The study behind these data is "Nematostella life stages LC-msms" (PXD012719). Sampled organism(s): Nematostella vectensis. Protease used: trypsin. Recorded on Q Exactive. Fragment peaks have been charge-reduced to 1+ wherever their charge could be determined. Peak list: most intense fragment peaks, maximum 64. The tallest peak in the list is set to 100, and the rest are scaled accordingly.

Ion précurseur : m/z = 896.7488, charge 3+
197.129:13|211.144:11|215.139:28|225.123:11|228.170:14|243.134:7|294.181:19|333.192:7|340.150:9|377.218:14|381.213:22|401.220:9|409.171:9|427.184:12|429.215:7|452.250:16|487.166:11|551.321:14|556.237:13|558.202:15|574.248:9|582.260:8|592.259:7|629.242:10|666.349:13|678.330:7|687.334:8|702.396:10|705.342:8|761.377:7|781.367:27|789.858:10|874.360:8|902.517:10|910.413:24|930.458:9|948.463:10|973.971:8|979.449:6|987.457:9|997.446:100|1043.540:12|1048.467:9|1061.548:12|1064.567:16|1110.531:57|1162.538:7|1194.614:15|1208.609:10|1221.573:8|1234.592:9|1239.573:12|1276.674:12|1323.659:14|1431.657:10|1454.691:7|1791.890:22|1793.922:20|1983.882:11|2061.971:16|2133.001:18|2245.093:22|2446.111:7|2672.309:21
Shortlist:
1. ELDSFIKDIC[+57.0215]NNELSEDDVASFK: 99%
Formula: C115H178N28O44S
Explained intensity: 54%
Bond coverage: 16 of 22
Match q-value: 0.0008
From protein: EF-hand domain-containing protein (NEMVEDRAFT_v1g240186, A7RRJ6)
Observed mass: 2687.225 Da
Peaks accounted for: 997.446 y(9), 1110.531 y(10), 215.139 a(2), 781.367 y(7), 910.413 y(8), 381.213 y(3), 294.181 y(2), 452.250 y(4), 551.321 y(5), 666.349 y(6), 1043.540 b(9)-18, 1239.573 y(11), 427.184 b(4)-18, 1061.548 b(9), 225.123 b(2)-18, 1983.882 y(17), 789.858 b(13)^2+, 948.463 b(8), 1431.657 b(12)-18, 574.248 b(5)-18, 930.458 b(8)-18, 340.150 b(3)-18, 687.334 b(6)-18, 1221.573 b(10), 705.342 b(6), 243.134 b(2), 2446.111 y(21), 592.259 b(5)